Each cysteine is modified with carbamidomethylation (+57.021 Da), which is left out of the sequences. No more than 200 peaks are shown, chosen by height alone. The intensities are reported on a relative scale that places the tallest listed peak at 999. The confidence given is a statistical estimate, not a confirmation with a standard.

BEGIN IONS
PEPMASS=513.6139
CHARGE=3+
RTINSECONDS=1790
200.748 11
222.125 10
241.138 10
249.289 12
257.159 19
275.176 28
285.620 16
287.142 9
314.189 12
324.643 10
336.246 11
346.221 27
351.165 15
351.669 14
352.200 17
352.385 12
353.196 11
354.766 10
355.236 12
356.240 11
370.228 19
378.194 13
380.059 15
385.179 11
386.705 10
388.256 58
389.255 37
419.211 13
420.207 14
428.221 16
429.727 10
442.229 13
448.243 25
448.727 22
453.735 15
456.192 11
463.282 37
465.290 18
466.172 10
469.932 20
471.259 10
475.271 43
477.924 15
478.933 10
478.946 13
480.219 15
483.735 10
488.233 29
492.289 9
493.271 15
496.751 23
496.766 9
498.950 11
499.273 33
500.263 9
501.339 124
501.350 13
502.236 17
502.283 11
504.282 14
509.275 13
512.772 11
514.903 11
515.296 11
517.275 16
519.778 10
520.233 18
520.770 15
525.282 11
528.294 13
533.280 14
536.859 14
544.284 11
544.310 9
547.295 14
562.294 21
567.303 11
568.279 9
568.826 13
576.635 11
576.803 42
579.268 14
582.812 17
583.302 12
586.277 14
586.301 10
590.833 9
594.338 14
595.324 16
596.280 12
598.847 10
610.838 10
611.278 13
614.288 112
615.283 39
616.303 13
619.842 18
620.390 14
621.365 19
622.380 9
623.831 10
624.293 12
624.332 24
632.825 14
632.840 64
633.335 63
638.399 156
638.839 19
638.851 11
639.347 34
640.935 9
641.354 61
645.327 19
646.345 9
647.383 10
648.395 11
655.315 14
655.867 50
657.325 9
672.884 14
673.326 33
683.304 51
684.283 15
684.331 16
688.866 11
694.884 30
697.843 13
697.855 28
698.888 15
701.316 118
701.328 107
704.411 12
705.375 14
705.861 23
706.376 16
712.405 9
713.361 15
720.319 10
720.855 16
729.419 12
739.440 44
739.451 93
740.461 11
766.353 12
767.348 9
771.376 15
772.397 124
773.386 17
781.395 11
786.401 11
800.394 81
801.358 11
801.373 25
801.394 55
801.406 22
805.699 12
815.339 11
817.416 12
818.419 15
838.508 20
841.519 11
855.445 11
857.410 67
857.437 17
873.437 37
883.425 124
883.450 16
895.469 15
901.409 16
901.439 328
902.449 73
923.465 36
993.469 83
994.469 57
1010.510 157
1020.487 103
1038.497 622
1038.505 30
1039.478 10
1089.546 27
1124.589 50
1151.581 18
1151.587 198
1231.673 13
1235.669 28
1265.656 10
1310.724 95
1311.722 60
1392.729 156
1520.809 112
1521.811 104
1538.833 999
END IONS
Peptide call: DLNRDSVTHIIQK
Est. probability: 99%
Modified residues: none
Molecular formula: C65H111N21O22
Precursor error: -0.9 ppm
Matched intensity: 57%
Backbone bonds with an ion: 11 of 12
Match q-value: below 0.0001
Measured neutral mass: 1537.820 Da
Peak labels: 275.176 = y2, 351.165 = b6(2+), 351.669 = b6(2+) M+1, 352.200 = internal THI, 355.236 = internal IIQ, 370.228 = y6(2+), 388.256 = y3, 463.282 = y8(2+), 475.271 = y12(3+), 501.339 = y4, 596.280 = b5-H2O, 598.847 = y10(2+), 614.288 = b5, 621.365 = y5-NH3, 623.831 = b11-H2O(2+), 624.332 = b11-NH3(2+), 632.840 = b11(2+), 638.399 = y5, 655.867 = y11(2+), 673.326 = a6, 683.304 = b6-H2O, 684.283 = b6-NH3, 701.316 = b6, 712.405 = y12(2+), 739.451 = y6, 772.397 = a7, 800.394 = b7, 801.394 = b7 M+1, 838.508 = y7, 883.425 = b8-H2O, 901.439 = b8, 902.449 = b8 M+1, 1010.510 = a9, 1020.487 = b9-H2O, 1038.497 = b9, 1151.581 = b10, 1310.724 = y11, 1311.722 = y11 M+1, 1392.729 = b12, 1538.833 = precursor

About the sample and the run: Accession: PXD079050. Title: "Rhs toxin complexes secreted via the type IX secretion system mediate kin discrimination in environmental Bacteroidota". Sample from Chryseobacterium nematophagum. Recorded for this sample: material: culture supernatant (secreted proteins); genotype: wild type; time: overnight culture; extract: TCA precipitation. Protein cleavage by trypsin. The measurements were made on timsTOF HT.